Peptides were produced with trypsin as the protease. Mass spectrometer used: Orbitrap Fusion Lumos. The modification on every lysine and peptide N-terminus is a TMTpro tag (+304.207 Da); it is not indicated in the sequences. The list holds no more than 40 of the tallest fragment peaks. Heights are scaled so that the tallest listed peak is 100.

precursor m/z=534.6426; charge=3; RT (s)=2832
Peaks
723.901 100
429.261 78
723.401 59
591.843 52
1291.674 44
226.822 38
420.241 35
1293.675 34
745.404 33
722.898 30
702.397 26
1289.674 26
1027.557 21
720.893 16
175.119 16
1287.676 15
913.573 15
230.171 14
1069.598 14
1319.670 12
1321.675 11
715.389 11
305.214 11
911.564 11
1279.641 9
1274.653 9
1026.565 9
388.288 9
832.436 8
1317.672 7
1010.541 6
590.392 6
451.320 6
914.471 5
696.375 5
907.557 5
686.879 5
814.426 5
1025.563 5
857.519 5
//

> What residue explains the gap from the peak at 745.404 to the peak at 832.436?
The gap amounts to 87.032; the matching residue is serine (S) at residue mass 87.032.

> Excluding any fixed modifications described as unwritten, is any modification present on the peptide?
Negative.

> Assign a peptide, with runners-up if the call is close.
DLPDSYKR
Assignment confidence: 99%
Alternative assignments: none

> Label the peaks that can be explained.
* 429.26 = y(4)++
* 591.84 = y(7)++
* 420.24 = b(1)
* 745.40 = b(4)
* 175.12 = y(1)
* 1069.60 = y(6)
* 305.21 = whole tag
* 832.44 = b(5)
* 590.39 = y(2)-NH3
* 814.43 = b(5)-H2O
* 857.52 = y(4)

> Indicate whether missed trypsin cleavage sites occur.
The enzyme failed to cut after K7, giving a count of 1.

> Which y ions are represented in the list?
y1, y4, y6 and y7.